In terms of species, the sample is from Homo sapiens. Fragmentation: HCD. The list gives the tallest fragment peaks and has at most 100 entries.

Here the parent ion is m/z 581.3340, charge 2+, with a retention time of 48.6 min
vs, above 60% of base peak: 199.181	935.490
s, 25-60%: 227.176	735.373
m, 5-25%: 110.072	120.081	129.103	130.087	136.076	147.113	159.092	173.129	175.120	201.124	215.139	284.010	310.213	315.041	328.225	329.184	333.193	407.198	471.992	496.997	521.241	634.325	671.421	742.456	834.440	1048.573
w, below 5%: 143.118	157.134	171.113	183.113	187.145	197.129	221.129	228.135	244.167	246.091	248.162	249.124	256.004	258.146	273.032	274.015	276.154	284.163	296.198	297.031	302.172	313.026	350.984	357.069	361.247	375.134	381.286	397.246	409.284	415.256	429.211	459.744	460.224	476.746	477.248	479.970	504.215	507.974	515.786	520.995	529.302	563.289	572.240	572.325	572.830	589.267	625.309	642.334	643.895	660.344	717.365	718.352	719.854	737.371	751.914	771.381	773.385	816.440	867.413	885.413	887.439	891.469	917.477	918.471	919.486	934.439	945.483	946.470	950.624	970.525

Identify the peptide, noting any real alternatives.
{"IITVTLNMEK": "confident"}

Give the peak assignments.
129.103 → y1-H2O
130.087 → y1-NH3
147.113 → y1
173.129 → internal TV-CO
183.113 → internal TV-H2O
187.145 → internal IT-CO
197.129 → internal IT-H2O
199.181 → a2
201.124 → internal TV
215.139 → internal IT
227.176 → b2
228.135 → internal LN
246.091 → internal NM
258.146 → y2-H2O
276.154 → y2
284.163 → internal TVT-H2O
302.172 → internal TVT
310.213 → b3-H2O
328.225 → b3
329.184 → internal TLN
375.134 → internal NME
407.198 → y3
409.284 → b4-H2O
415.256 → internal ITVT
460.224 → internal TLNM
504.215 → y4-NH3
515.786 → y9-H2O(2+)
521.241 → y4
572.325 → parent-H2O(2+)
634.325 → y5
717.365 → y6-H2O
718.352 → y6-NH3
735.373 → y6
834.440 → y7
917.477 → y8-H2O
918.471 → y8-NH3
935.490 → y8
1048.573 → y9

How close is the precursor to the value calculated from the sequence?
theoretical_mz=581.3310; error=+5.1 ppm.

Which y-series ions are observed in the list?
y1, y2, y3, y4, y5, y6, y7, y8 and y9.

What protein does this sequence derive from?
Segment polarity protein dishevelled homolog DVL-3 (DVL3, Q92997), residues 247 to 256 (other genes whose proteins hold it: 1).